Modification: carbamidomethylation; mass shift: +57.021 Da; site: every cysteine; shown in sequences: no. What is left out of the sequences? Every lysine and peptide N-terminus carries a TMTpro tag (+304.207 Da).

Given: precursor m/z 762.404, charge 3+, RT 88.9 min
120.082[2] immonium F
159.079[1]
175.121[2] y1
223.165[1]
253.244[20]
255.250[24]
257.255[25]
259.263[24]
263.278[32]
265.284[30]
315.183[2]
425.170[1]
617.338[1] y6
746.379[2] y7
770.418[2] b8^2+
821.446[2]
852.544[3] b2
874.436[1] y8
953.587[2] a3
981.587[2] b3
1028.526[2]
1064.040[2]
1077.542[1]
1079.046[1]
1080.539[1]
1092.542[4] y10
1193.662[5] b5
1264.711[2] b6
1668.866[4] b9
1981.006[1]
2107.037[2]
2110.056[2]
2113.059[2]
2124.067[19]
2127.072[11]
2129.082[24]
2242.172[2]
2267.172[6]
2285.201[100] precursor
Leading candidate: KDEPDAFQELGTGNR
Posterior probability: 0.90
Mods: only the fixed ones
Precursor neutral mass: 2284.190 Da

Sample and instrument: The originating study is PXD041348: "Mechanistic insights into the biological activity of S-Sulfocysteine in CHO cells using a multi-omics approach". Material from Cricetulus griseus was analysed. Sample details: run type: fraction series; strain: CHO-K1 GS; material: cells; extract: tryptic peptides, high pH reversed-phase fraction; fraction: fraction 2. Enzyme used for proteolysis: trypsin. What were the spectra measured on? timsTOF Pro.